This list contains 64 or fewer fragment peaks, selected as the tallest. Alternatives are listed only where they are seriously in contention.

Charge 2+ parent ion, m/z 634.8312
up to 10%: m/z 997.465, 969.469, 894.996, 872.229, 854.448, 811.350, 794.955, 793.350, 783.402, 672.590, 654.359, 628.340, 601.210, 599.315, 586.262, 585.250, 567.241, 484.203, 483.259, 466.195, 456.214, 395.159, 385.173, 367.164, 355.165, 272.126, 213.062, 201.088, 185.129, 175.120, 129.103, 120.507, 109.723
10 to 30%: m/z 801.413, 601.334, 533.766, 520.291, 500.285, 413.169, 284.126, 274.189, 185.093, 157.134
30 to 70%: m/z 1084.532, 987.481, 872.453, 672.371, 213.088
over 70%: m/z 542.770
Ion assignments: 175.120 = y1; 274.189 = y2; 500.285 = y4; 601.334 = y5; 672.371 = y6; 801.413 = y7; 872.453 = y8; 987.481 = y9; 1084.532 = y10; 542.770 = y10(2+); 599.315 = y11(2+); 185.129 = b2; 483.259 = y4-NH3; 654.359 = y6-H2O; 783.402 = y7-H2O; 854.448 = y8-H2O; 969.469 = y9-H2O; 533.766 = y10-H2O(2+); 157.134 = a2; 185.093 = int. PD-CO; 201.088 = int. AE; 213.088 = int. PD; 272.126 = int. AEA; 284.126 = int. PDA; 413.169 = int. PDAE; 484.203 = int. PDAEA; 585.250 = int. PDAEAT
Candidate sequences:
1. AIPDAEATPEVR (confidence 99%)
Elemental formula: C54H89N15O20 | Calculated mass: 1267.6408 Da | Precursor error: +5.5 ppm | Bonds covered: 10 of 11 | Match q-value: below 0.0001 | Species: Acididesulfobacillus acetoxydans | Measured neutral mass: 1267.648 Da | Stretches of unproven order: P9-E10

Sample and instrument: organism=Acididesulfobacillus acetoxydans. Conditions of this sample: strain: DSM 29876; material: cells; medium: anoxic basal medium with glycerol and yeast extract; time: mid-exponential phase; treatment: sulfate as electron acceptor (20 mM sulfate). The protease here was trypsin. Fragmentation: HCD; instrument: Orbitrap Exploris 480.